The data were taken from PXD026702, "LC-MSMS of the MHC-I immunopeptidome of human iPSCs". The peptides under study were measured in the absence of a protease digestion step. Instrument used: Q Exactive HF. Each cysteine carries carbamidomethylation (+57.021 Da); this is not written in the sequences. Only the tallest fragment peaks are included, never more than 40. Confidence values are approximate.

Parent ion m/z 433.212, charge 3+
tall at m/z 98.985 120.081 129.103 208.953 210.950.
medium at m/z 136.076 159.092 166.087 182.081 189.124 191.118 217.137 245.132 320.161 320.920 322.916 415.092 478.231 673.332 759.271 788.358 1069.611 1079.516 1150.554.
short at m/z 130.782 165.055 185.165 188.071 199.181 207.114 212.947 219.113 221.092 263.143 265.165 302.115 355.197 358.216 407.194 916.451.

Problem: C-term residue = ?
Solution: Tryptophan, symbol W.

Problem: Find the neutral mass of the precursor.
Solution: 1296.614 Da, where the mass equals 3 times (m/z − 1.00728).

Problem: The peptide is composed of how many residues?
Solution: It has 10 residues.

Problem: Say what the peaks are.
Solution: 673.33 y5, 788.36 y6 +D, 916.45 y7 +K, 1079.52 y8 +Y, 1150.55 y9 +A, 219.11 b2 +FA, 302.12 y2-17, 191.12 a2, 355.20 int(PEK), 407.19 int(YKD), 478.23 int(AYKD), 120.08 F immonium, 136.08 Y immonium, 159.09 W immonium

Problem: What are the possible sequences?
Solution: FAYKDPEKNW
Estimated probability: 99%

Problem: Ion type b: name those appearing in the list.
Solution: b2.